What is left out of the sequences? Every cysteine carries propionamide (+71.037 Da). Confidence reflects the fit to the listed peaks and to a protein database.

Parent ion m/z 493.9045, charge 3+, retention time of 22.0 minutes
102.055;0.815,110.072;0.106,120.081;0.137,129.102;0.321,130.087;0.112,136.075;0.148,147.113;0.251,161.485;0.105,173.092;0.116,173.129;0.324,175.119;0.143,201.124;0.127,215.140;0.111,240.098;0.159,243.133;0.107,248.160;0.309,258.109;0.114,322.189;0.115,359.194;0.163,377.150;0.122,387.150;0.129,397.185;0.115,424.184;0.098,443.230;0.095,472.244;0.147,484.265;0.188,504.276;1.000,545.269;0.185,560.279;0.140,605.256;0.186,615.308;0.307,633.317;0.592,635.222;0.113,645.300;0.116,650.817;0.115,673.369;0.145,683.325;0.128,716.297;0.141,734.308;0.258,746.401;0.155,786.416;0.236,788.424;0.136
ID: VTM(ox)QEELEGAQTK
Estimated probability: 0.99
Modified residues: oxidation on M3
Error: -0.4 ppm
Intensity explained: 67%
Protein match: Solute carrier family 22, member 10 (SLC22A10, F1N425)
Organism: Bos taurus
Precursor neutral mass: 1478.692 Da
Stretches of unproven order: V1-T2, M3-E5, G9-Q11
Peak labels: 102.055 imm E; 129.102 y1-H2O; 130.087 y1-NH3; 147.113 y1; 173.129 a2; 201.124 b2; 215.140 int(EL-CO); 240.098 int(QE-H2O); 243.133 int(EL); 248.160 y2; 258.109 int(QE); 359.194 y3-NH3; 377.150 int(TM(ox)Q); 387.150 int(QEE); 504.276 y5; 605.256 b5; 615.308 y6-H2O; 633.317 y6; 716.297 b6-H2O; 734.308 b6; 746.401 y7

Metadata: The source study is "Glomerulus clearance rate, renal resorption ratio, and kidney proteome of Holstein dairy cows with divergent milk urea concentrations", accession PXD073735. Sample: Bos taurus. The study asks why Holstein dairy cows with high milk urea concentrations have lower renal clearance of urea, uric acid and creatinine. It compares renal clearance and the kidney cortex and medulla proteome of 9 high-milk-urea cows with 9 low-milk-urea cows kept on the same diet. Recorded for this sample: strain: German Holstein; material: kidney cortex and medulla; medium: total mixed ration, 15% crude protein. The protease used was trypsin. Instrument: Q Exactive HF.